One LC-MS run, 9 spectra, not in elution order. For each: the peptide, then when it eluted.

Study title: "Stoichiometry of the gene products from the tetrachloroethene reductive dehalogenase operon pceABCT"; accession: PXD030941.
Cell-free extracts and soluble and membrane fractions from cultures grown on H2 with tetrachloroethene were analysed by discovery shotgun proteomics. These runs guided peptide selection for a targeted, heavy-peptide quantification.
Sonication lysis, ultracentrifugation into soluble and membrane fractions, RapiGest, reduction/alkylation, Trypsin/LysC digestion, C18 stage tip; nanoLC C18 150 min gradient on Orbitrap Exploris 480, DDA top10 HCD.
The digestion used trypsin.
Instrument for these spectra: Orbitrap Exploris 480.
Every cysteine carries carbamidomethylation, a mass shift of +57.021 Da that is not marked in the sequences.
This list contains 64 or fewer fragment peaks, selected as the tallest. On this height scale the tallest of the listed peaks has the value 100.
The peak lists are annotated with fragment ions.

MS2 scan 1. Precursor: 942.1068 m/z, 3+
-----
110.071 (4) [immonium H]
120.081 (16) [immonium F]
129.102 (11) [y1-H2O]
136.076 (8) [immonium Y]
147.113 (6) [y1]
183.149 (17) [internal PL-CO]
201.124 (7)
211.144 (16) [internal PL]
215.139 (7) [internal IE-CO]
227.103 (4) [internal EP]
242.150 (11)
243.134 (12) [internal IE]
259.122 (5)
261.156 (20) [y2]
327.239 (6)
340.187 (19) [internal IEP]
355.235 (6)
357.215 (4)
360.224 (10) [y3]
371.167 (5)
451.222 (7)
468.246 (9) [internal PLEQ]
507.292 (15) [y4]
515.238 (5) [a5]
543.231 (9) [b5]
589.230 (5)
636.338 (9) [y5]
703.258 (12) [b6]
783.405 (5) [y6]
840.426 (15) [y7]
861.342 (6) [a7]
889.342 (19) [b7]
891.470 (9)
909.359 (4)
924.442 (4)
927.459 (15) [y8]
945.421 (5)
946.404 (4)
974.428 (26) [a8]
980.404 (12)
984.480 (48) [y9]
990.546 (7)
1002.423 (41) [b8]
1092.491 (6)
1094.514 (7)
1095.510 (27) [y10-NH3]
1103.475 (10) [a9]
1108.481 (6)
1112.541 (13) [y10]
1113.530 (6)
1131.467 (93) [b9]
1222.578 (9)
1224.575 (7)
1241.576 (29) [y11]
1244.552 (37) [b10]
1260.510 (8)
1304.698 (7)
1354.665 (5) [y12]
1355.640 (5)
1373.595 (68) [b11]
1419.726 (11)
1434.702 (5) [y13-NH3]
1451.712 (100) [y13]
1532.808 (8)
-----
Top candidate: GQYGHCWIEIEPLEQGSGFEFVNK
Conf.: very strong, 99%
RT: 69.8 min

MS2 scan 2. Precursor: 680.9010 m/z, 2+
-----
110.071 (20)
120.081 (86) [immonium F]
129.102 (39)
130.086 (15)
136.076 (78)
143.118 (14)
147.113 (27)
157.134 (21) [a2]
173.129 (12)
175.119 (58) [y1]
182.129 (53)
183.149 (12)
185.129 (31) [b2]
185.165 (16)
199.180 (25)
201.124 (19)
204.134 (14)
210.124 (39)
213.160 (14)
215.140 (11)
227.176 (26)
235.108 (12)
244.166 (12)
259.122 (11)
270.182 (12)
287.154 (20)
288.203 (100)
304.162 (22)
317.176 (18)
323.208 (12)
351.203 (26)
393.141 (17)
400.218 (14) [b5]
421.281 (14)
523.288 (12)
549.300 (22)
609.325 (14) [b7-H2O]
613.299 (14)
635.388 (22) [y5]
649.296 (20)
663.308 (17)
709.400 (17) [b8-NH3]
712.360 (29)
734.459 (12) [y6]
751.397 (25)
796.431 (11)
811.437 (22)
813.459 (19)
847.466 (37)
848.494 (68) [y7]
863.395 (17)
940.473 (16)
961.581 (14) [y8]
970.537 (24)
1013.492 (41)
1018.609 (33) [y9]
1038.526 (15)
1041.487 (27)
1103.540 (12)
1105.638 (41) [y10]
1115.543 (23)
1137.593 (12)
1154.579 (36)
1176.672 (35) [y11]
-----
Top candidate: LAASGLNVTFLVR
Conf.: very strong, 99%
RT: 69.0 min

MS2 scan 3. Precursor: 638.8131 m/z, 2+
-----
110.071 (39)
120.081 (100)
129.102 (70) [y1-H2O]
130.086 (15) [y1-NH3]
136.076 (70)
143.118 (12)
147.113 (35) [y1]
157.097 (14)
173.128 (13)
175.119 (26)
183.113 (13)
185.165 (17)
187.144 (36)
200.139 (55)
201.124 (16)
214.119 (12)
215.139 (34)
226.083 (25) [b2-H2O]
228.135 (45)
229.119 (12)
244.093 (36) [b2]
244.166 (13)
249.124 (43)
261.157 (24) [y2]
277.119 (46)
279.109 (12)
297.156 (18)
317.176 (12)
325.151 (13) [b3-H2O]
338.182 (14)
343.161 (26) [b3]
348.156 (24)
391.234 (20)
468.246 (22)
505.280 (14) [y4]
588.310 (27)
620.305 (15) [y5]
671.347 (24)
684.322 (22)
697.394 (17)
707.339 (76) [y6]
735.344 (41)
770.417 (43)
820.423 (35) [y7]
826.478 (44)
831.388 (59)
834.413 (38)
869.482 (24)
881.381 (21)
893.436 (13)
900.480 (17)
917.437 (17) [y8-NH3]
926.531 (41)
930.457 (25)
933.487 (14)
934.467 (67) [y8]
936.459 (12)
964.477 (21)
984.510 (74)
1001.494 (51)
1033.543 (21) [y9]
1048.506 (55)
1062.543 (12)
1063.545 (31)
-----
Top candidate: ENVNISDLMNK
Conf.: very strong, 99%
RT: 58.1 min

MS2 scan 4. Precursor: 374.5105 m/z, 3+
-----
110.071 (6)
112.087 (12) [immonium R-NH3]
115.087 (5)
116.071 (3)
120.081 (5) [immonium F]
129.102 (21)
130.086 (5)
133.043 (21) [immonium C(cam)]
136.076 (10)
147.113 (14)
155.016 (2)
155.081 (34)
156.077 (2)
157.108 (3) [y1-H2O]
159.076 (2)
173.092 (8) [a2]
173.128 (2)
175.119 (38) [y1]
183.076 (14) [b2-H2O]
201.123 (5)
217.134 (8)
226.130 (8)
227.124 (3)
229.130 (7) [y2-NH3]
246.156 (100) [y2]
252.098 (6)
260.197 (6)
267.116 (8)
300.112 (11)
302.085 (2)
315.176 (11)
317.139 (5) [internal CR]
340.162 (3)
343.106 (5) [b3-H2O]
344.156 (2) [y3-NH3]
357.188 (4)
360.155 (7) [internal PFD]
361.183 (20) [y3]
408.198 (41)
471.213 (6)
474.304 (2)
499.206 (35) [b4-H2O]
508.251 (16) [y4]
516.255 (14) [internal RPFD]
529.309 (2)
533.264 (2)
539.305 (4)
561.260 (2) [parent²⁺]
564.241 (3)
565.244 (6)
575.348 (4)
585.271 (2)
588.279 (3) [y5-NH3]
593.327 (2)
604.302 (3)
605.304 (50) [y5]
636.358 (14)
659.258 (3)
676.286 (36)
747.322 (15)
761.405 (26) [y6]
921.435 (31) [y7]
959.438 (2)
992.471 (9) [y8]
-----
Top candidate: EACRPFDAR
Conf.: very strong, 99%
RT: 37.6 min

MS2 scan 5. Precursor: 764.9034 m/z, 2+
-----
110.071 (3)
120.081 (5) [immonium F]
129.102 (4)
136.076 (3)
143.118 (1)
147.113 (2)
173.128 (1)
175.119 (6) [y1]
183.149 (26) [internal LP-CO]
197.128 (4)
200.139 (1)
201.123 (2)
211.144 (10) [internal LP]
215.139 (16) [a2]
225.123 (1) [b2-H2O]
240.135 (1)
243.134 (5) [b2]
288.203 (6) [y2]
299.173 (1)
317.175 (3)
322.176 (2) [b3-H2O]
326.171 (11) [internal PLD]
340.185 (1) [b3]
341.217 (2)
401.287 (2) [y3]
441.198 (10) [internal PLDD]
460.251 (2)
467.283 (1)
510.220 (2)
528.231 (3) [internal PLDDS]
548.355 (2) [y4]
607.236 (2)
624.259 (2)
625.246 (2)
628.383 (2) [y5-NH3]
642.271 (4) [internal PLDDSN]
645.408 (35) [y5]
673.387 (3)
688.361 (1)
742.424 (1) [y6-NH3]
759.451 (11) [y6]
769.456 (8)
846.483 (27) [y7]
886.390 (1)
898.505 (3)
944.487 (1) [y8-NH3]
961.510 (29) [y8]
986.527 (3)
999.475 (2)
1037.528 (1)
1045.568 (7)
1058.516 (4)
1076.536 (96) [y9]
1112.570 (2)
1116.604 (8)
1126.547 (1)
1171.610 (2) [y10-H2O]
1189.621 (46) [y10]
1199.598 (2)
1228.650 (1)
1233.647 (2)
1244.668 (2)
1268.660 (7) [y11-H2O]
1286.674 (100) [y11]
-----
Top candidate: ELPLDDSNPFILR
Conf.: very strong, 99%
Further peaks fit a co-eluting peptide: LGIQAFEPVLVEGR, charge 2, m/z 764.43; its peaks: y4 460.25, y7 769.46, y8 898.51, y9 1045.57, y10 1116.60, y11 1244.67
RT: 70.3 min

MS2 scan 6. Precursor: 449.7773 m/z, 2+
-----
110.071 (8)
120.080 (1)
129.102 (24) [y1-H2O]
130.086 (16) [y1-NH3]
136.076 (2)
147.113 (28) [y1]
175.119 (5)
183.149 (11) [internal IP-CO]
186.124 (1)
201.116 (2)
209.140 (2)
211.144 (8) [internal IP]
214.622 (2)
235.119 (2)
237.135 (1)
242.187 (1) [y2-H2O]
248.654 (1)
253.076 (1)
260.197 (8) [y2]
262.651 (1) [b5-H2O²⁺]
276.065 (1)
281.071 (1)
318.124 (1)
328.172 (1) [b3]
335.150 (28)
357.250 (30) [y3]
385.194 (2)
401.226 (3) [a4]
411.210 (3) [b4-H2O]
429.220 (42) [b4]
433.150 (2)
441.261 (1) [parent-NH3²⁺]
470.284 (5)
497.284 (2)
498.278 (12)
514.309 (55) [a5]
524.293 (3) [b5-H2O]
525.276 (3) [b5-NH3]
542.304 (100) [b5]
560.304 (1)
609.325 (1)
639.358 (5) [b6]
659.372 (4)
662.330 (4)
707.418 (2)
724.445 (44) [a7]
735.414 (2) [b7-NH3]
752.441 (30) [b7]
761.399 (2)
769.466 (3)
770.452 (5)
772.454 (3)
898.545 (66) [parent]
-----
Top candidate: RGNTIPLK
Conf.: very strong, 99%
RT: 38.3 min

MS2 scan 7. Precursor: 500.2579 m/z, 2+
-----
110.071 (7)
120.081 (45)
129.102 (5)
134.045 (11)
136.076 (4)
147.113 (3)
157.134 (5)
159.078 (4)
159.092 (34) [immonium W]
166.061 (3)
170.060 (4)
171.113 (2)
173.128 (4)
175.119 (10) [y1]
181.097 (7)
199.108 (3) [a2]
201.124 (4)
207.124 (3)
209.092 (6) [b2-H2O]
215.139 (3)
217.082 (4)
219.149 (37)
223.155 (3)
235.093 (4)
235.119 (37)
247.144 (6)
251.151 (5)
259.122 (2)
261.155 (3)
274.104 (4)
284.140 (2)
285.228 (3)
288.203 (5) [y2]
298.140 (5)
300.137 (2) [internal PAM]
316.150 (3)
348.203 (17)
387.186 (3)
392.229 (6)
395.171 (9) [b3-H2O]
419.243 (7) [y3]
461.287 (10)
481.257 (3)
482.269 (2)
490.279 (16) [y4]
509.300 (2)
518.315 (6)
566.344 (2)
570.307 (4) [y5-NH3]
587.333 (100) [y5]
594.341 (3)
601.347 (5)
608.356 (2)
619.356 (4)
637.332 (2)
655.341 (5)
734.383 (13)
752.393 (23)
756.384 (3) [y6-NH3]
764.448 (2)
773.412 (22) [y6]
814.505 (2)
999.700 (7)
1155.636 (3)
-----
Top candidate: EPWPAMLR
Conf.: very strong, 99%
RT: 61.6 min

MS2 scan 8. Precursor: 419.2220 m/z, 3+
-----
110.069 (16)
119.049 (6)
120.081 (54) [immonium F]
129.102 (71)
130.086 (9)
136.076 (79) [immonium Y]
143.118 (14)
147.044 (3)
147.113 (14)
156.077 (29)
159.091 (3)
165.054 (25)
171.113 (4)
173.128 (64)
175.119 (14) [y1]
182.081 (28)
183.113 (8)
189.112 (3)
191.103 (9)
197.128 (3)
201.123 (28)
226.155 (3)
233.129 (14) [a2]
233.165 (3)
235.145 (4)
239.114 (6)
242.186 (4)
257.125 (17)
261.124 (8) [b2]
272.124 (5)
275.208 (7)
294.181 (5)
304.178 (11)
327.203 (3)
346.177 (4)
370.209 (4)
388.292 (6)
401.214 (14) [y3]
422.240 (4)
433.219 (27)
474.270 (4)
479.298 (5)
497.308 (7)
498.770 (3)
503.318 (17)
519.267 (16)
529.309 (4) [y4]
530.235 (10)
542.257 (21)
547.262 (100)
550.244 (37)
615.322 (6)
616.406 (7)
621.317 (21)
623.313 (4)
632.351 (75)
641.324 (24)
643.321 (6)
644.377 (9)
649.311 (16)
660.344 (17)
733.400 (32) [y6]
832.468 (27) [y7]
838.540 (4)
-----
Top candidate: YPYVGFKPER
Conf.: very strong, 98%
RT: 51.4 min

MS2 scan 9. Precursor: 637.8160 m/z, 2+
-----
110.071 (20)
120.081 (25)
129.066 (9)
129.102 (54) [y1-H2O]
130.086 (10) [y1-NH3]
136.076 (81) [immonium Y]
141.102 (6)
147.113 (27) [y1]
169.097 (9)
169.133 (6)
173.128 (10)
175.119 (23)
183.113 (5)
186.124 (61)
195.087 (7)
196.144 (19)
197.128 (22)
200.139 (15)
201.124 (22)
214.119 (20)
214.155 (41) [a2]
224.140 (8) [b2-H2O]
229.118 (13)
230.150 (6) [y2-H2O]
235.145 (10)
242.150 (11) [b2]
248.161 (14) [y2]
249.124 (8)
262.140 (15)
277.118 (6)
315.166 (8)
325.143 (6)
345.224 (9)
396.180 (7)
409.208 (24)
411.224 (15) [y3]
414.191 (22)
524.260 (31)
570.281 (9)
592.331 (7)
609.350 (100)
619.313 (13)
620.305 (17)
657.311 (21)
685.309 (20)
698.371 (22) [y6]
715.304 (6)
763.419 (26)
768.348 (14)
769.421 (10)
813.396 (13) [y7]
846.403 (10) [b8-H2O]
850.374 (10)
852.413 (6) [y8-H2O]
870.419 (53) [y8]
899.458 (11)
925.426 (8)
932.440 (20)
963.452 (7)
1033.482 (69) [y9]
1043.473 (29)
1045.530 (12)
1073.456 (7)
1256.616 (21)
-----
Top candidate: QIYGDSSLYTK
Conf.: very strong, 99%
RT: 49.8 min